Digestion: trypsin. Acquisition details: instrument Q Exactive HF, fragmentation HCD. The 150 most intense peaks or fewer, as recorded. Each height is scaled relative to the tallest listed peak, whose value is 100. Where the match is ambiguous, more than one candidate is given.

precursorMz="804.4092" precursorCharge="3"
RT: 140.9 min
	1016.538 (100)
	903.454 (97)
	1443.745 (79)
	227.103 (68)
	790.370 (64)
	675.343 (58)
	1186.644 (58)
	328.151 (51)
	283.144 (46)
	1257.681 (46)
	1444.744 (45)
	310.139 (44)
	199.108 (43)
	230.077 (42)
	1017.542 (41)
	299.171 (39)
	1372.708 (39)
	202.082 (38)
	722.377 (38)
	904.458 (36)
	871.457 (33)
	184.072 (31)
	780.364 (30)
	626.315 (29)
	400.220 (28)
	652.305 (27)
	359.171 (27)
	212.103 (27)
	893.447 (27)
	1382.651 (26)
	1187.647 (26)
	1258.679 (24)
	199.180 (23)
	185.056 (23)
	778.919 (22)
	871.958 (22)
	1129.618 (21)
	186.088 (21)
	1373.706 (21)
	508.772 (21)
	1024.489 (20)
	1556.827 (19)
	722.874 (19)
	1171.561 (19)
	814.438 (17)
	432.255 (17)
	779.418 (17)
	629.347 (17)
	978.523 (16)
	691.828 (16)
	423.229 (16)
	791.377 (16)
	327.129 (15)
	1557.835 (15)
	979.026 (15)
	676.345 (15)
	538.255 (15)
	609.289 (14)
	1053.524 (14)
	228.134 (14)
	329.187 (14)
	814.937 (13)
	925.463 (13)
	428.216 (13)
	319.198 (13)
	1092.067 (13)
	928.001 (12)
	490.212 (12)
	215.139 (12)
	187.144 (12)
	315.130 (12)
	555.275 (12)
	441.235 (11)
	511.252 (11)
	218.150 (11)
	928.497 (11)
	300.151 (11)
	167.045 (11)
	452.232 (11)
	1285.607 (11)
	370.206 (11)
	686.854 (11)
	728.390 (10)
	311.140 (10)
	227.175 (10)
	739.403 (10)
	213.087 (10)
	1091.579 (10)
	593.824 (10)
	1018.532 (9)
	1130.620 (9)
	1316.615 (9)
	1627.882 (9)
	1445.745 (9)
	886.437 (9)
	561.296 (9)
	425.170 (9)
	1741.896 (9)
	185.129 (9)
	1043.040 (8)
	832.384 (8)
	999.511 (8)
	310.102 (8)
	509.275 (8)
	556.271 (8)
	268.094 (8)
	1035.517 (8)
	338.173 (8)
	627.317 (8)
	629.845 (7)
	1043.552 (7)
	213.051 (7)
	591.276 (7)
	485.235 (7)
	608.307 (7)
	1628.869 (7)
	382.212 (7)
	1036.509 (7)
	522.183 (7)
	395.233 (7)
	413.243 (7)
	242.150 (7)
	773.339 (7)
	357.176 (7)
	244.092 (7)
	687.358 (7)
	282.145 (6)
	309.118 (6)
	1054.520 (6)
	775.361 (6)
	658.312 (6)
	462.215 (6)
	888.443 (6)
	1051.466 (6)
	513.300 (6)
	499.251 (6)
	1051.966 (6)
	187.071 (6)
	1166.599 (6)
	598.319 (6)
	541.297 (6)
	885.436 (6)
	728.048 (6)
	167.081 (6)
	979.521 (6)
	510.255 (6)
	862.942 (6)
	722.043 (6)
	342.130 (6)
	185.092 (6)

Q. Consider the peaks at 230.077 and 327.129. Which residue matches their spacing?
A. Peak-to-peak difference 97.052; matches proline (P), residue mass 97.053.

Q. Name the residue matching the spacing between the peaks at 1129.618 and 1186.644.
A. It works out to 57.026, which fits glycine (G) (residue mass 57.021).

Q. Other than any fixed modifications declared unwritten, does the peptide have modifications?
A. No modification to report.

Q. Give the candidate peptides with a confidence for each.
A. NDPETLNAIADAGIILDNEREK (confidence 0.99)

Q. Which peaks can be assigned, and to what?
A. 432.255: y3; 561.296: y4; 675.343: y5; 338.173: y5++; 790.370: y6; 903.454: y7; 452.232: y7++; 1016.538: y8; 508.772: y8++; 1129.618: y9; 1186.644: y10; 593.824: y10++; 1257.681: y11; 629.347: y11++; 1372.708: y12; 686.854: y12++; 1443.745: y13; 722.377: y13++; 1556.827: y14; 778.919: y14++; 814.438: y15++; 1741.896: y16; 871.457: y16++; 928.001: y17++; 978.523: y18++; 1043.040: y19++; 1091.579: y20++; 728.048: y20+++; 230.077: b2; 327.129: b3; 658.312: y5-NH3; 773.339: y6-NH3; 885.436: y7-H2O; 999.511: y8-NH3; 862.942: y16-NH3++; 213.051: b2-NH3; 309.118: b3-H2O; 310.102: b3-NH3; 202.082: a2; 185.092: int(DP-CO); 185.129: int(AI); 186.088: int(NA); 187.071: int(AD); 187.144: int(TL-CO); 199.108: int(PE-CO); 199.180: int(II-CO); 213.087: int(DP); 215.139: int(TL); 227.103: int(PE); 227.175: int(II); 228.134: int(LN); 242.150: int(AGI); 244.092: int(NE); 299.171: int(LNA); 310.139: int(PET-H2O); 315.130: int(ADAG); 328.151: int(PET); 342.130: int(DPE); 357.176: int(DAGI); 370.206: int(NAIA); 400.220: int(TLNA); 441.235: int(PETL); 555.275: int(PETLN); 626.315: int(PETLNA); 311.140: int(PET-H2O) isotope; 509.275: y8++ isotope; 627.317: int(PETLNA) isotope; 629.845: y11++ isotope; 676.345: y5 isotope; 687.358: y12++ isotope; 722.874: y13++ isotope; 779.418: y14++ isotope; 791.377: y6 isotope; 814.937: y15++ isotope; 871.958: y16++ isotope; 904.458: y7 isotope; 928.497: y17++ isotope; 979.026: y18++ isotope; 979.521: y18++ 2nd isotope; 1017.542: y8 isotope; 1130.620: y9 isotope; 1187.647: y10 isotope; 1258.679: y11 isotope; 1373.706: y12 isotope; 1444.744: y13 isotope; 1445.745: y13 2nd isotope; 1557.835: y14 isotope